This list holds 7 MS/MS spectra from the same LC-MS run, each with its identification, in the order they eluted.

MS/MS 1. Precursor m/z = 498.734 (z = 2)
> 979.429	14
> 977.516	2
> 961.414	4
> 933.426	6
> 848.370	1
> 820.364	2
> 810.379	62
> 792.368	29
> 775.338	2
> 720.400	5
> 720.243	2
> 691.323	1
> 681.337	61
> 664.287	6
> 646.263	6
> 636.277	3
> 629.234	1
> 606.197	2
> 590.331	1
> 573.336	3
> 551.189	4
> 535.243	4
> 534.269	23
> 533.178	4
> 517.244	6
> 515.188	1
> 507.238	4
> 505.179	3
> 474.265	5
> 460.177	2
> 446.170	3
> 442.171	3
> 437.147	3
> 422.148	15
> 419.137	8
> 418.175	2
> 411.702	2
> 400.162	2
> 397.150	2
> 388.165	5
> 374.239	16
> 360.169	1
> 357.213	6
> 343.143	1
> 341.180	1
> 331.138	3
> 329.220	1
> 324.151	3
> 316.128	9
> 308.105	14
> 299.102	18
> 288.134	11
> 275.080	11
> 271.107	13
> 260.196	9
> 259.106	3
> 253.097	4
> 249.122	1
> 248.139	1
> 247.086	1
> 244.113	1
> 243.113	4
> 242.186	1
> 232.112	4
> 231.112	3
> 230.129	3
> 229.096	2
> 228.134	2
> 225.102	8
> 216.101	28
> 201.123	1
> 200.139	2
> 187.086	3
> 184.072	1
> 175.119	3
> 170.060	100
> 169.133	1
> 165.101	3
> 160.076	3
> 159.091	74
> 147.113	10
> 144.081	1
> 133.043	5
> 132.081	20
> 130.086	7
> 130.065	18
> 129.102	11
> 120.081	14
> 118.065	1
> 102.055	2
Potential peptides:
1) WEFC(cam)NLK [near certain]
Elemental formula: C46H65N11O12S
Peak identities: [(102.055, "imm. E"), (120.081, "imm. F"), (129.102, "y1-H2O+"), (130.086, "y1-NH3+"), (133.043, "imm. C(cam)"), (147.113, "y1+"), (159.091, "imm. W"), (200.139, "internal-NL-CO"), (228.134, "internal-NL"), (242.186, "y2-H2O+"), (247.086, "internal-C(cam)N-CO"), (260.196, "y2+"), (275.080, "internal-C(cam)N"), (288.134, "a2+"), (308.105, "internal-FC(cam)"), (316.128, "b2+"), (357.213, "y3-NH3+"), (374.239, "y3+"), (388.165, "internal-C(cam)NL"), (419.137, "internal-EFC(cam)-H2O"), (422.148, "internal-FC(cam)N"), (437.147, "internal-EFC(cam)"), (517.244, "y4-NH3+"), (534.269, "y4+"), (551.189, "internal-EFC(cam)N"), (681.337, "y5+"), (720.243, "b5-NH3+"), (792.368, "y6-H2O+"), (810.379, "y6+")]

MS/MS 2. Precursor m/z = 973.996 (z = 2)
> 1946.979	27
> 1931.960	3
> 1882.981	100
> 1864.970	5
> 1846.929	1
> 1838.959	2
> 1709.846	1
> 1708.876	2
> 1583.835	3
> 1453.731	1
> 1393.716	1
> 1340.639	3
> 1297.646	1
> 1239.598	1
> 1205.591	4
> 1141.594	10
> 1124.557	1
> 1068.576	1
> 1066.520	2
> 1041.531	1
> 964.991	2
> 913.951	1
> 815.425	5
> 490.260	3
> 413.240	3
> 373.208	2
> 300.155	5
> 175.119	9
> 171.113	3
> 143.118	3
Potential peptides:
1) GIEILTDM(ox)SRPVELSDR [very likely]
Elemental formula: C81H139N23O30S
Peak identities: [(143.118, "a2+"), (171.113, "b2+"), (175.119, "y1+"), (300.155, "b3+"), (413.240, "b4+"), (490.260, "y4+"), (815.425, "y7+"), (964.991, "parent-H2O++"), (1041.531, "y9-NH3+"), (1141.594, "y10-CH4SO+"), (1205.591, "y10+"), (1583.835, "y14-CH4SO+"), (1708.876, "b16-CH4SO+"), (1946.979, "parent+")]

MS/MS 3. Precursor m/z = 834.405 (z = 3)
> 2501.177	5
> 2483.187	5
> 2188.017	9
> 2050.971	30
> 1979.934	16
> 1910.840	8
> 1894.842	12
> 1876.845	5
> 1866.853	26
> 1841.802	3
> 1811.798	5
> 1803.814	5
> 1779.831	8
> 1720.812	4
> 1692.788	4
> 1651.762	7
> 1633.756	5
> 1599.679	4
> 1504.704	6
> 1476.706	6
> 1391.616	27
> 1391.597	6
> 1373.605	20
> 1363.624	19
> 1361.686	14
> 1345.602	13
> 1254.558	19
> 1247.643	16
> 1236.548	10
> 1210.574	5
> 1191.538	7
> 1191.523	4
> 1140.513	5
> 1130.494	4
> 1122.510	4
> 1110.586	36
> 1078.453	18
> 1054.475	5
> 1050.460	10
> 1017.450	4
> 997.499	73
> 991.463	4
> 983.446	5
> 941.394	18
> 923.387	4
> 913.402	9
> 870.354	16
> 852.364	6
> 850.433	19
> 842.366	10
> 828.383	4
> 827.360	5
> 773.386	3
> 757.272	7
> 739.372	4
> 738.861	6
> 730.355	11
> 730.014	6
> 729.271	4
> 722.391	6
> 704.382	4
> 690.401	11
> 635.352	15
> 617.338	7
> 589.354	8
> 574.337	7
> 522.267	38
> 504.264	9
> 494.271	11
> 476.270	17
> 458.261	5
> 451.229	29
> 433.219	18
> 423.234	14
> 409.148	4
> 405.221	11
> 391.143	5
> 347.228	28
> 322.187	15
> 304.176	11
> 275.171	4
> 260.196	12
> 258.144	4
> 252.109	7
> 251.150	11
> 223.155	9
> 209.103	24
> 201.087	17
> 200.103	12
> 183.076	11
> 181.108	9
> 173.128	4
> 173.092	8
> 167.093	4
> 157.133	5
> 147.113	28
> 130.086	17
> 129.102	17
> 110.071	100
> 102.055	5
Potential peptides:
1) EAIHALSSSEDGGHIFC(cam)TLESLK [near certain]
Elemental formula: C107H169N29O38S
Peak identities: [(102.055, "a1+"), (110.071, "imm. H"), (129.102, "y1-H2O+"), (130.086, "y1-NH3+"), (147.113, "y1+"), (173.092, "a2+"), (181.108, "internal-HA-CO"), (183.076, "b2-H2O+"), (201.087, "b2+"), (209.103, "internal-HA"), (223.155, "internal-IH-CO"), (251.150, "internal-IH"), (252.109, "internal-GGH"), (260.196, "y2+"), (322.187, "internal-AIH"), (347.228, "y3+"), (391.143, "internal-SSSE"), (423.234, "a4+"), (433.219, "b4-H2O+"), (451.229, "b4+"), (458.261, "y4-H2O+"), (476.270, "y4+"), (494.271, "a5+"), (522.267, "b5+"), (589.354, "y5+"), (617.338, "b6-H2O+"), (635.352, "b6+"), (690.401, "y6+"), (730.014, "y20+++"), (730.355, "y20+++ M+1"), (738.861, "y13++"), (850.433, "y7+"), (997.499, "y8+"), (1110.586, "y9+"), (1122.510, "b11-H2O+"), (1140.513, "b11+"), (1236.548, "b13-H2O+"), (1247.643, "y10+"), (1254.558, "b13+"), (1361.686, "y12+"), (1363.624, "a14+"), (1373.605, "b14-H2O+"), (1391.616, "b14+"), (1476.706, "y13+"), (1504.704, "b15+"), (1633.756, "b16-H2O+"), (1651.762, "b16+"), (1692.788, "y15+"), (1779.831, "y16+"), (1811.798, "b17+"), (1866.853, "y17+"), (1894.842, "b18-H2O+"), (1979.934, "y18+"), (2050.971, "y19+"), (2188.017, "y20+")]

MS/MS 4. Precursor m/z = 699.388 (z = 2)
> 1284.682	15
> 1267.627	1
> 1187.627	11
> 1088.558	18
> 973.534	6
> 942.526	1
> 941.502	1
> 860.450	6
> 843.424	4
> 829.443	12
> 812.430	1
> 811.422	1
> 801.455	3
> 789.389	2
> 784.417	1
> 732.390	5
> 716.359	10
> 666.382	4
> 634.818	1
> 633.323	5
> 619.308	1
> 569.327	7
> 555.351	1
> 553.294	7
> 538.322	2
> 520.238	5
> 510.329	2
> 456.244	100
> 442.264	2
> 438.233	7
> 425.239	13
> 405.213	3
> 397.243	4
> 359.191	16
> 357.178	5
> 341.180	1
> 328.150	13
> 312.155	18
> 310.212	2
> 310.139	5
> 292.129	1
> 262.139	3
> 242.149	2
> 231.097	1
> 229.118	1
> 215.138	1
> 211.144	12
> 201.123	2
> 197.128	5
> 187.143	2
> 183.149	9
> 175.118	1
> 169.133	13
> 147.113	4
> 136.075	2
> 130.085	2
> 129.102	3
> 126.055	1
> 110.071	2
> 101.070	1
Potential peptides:
1) LPVDLQYLPPDK [near certain]
Elemental formula: C66H104N14O19
Peak identities: [(101.070, "imm. Q"), (129.102, "y1-H2O+"), (130.085, "y1-NH3+"), (136.075, "imm. Y"), (147.113, "y1+"), (169.133, "internal-PV-CO"), (183.149, "a2+"), (197.128, "internal-PV"), (201.123, "internal-DL-CO"), (211.144, "b2+"), (229.118, "internal-DL"), (242.149, "internal-LQ"), (262.139, "y2+"), (292.129, "internal-QY"), (310.139, "internal-PPD"), (310.212, "b3+"), (312.155, "internal-PVD"), (341.180, "y3-H2O+"), (357.178, "internal-DLQ"), (359.191, "y3+"), (397.243, "a4+"), (405.213, "internal-LQY"), (425.239, "b4+"), (438.233, "y4-H2O+"), (456.244, "y4+"), (510.329, "a5+"), (520.238, "internal-DLQY"), (538.322, "b5+"), (553.294, "internal-PVDLQ"), (569.327, "y5+"), (666.382, "b6+"), (716.359, "internal-PVDLQY"), (732.390, "y6+"), (829.443, "b7+"), (843.424, "y7-NH3+"), (860.450, "y7+"), (942.526, "b8+"), (973.534, "y8+"), (1088.558, "y9+"), (1187.627, "y10+"), (1284.682, "y11+")]

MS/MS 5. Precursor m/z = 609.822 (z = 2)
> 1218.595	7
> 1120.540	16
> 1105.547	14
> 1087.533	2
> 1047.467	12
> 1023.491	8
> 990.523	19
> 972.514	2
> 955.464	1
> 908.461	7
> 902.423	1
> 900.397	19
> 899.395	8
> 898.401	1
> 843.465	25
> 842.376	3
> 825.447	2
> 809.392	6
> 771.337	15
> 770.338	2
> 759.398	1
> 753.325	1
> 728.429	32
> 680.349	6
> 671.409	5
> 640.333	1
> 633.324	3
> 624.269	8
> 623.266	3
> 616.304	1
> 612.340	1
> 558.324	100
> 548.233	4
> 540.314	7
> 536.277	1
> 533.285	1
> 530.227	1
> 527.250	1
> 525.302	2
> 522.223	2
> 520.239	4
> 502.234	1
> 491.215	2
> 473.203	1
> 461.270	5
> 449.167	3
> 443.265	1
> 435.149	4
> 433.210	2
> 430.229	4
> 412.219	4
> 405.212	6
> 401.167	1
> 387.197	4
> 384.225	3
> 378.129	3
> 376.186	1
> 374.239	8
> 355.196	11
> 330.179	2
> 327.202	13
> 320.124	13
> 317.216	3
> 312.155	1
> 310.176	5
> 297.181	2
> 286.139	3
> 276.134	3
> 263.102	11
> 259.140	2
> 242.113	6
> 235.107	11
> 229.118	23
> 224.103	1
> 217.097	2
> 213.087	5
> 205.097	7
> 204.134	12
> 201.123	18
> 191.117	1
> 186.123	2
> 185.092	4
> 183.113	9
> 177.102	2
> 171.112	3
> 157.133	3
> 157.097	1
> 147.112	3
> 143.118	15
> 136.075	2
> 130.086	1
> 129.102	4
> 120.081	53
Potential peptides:
1) LDFDGLPSGIGK [near certain]
Elemental formula: C55H87N13O18
Peak identities: [(120.081, "imm. F"), (129.102, "y1-H2O+"), (130.086, "y1-NH3+"), (143.118, "internal-GL-CO"), (147.112, "y1+"), (157.097, "internal-PS-CO"), (171.112, "internal-GL"), (185.092, "internal-PS"), (186.123, "y2-H2O+"), (201.123, "a2+"), (204.134, "y2+"), (224.103, "internal-PSG-H2O"), (229.118, "b2+"), (235.107, "internal-DF-CO"), (242.113, "internal-PSG"), (263.102, "internal-DF"), (286.139, "internal-DGL"), (317.216, "y3+"), (320.124, "internal-FDG"), (327.202, "y7-H2O++"), (355.196, "internal-GLPS"), (374.239, "y4+"), (376.186, "b3+"), (378.129, "internal-DFD"), (412.219, "internal-PSGIG"), (433.210, "internal-FDGL"), (435.149, "internal-DFDG"), (443.265, "y5-H2O+"), (461.270, "y5+"), (473.203, "b4-H2O+"), (491.215, "b4+"), (520.239, "a5+"), (530.227, "b5-H2O+"), (540.314, "y6-H2O+"), (548.233, "b5+"), (558.324, "y6+"), (671.409, "y7+"), (728.429, "y8+"), (825.447, "y9-H2O+"), (902.423, "b9+"), (972.514, "y10-H2O+"), (990.523, "y10+"), (1087.533, "y11-H2O+"), (1105.547, "y11+")]

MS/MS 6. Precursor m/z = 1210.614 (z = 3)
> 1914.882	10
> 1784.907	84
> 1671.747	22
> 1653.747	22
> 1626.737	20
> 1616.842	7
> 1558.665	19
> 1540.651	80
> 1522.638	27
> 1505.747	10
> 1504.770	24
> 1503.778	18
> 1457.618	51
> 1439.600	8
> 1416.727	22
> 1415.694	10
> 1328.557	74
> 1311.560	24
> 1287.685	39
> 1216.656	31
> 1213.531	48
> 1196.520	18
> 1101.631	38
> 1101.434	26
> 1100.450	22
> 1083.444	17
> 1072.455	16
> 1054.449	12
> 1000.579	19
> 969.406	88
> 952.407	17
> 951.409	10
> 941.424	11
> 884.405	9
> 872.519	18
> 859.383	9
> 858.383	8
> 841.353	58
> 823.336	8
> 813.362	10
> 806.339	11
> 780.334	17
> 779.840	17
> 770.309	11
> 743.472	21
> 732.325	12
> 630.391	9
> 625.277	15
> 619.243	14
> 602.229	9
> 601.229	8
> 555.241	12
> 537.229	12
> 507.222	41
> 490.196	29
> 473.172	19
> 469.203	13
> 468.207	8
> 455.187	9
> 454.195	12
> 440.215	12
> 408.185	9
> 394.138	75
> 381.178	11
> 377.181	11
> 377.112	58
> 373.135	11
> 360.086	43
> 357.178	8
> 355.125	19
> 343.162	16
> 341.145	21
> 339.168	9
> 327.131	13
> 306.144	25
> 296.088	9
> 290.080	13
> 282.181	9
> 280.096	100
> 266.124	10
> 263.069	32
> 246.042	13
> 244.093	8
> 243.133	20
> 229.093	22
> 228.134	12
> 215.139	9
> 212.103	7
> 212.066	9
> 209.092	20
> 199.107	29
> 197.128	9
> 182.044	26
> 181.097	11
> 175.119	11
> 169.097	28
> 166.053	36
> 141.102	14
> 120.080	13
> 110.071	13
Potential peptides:
1) EPPAGDQEGTALHLQTSLPALSEADTQELTQILR [very likely]
Elemental formula: C155H253N43O57
Peak identities: [(110.071, "imm. H"), (175.119, "y1+"), (199.107, "a2+"), (209.092, "b2-H2O+"), (306.144, "b3-H2O+"), (377.181, "b4-H2O+"), (630.391, "y5+"), (743.472, "y6+"), (806.339, "b8-H2O+"), (858.383, "b17-NH3++"), (872.519, "y7+"), (1000.579, "y8+"), (1101.631, "y9+"), (1216.656, "y10+"), (1287.685, "y11+"), (1416.727, "y12+"), (1503.778, "y13+"), (1504.770, "y13+ M+1"), (1616.842, "y14+"), (1784.907, "y16+")]

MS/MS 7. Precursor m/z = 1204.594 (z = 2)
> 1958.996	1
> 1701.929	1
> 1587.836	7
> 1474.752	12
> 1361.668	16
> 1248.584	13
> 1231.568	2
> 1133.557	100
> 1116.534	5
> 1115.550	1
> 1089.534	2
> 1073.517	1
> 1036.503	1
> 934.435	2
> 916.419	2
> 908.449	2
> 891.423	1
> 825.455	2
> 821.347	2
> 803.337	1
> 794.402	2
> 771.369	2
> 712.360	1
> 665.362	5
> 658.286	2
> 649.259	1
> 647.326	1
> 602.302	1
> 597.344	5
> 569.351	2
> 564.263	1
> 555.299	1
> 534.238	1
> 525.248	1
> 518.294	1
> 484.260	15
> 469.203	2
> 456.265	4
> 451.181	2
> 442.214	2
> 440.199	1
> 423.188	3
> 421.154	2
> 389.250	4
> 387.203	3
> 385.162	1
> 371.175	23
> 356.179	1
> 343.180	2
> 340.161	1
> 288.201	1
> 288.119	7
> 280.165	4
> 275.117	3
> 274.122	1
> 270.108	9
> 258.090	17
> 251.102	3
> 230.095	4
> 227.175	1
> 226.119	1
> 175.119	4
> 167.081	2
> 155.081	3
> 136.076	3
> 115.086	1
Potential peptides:
1) ATDYPC(cam)LLILDPQNEFETLR [near certain]
Elemental formula: C107H166N26O35S
Peak identities: [(136.076, "imm. Y"), (155.081, "b2-H2O+"), (175.119, "y1+"), (226.119, "internal-PQ"), (227.175, "internal-LL"), (230.095, "internal-PC(cam)-CO"), (258.090, "internal-PC(cam)"), (270.108, "b3-H2O+"), (274.122, "internal-C(cam)L"), (288.119, "b3+"), (288.201, "y2+"), (340.161, "internal-PQN"), (371.175, "internal-PC(cam)L"), (387.203, "internal-C(cam)LL"), (389.250, "y3+"), (421.154, "internal-YPC(cam)"), (423.188, "a4+"), (451.181, "b4+"), (469.203, "internal-PQNE"), (484.260, "internal-PC(cam)LL"), (518.294, "y4+"), (534.238, "internal-YPC(cam)L"), (597.344, "internal-PC(cam)LLI"), (665.362, "y5+"), (794.402, "y6+"), (803.337, "b7-H2O+"), (821.347, "b7+"), (891.423, "y7-NH3+"), (908.449, "y7+"), (916.419, "b8-H2O+"), (934.435, "b8+"), (1036.503, "y8+"), (1115.550, "y9-H2O+"), (1116.534, "y9-NH3+"), (1133.557, "y9+"), (1231.568, "y10-NH3+"), (1248.584, "y10+"), (1361.668, "y11+"), (1474.752, "y12+"), (1587.836, "y13+")]

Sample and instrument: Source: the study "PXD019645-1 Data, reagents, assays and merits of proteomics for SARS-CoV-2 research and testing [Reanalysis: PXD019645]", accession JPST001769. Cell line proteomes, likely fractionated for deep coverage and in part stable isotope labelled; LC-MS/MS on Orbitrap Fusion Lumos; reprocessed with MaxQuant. Protein digestion was performed with trypsin. The data come from Orbitrap Fusion Lumos.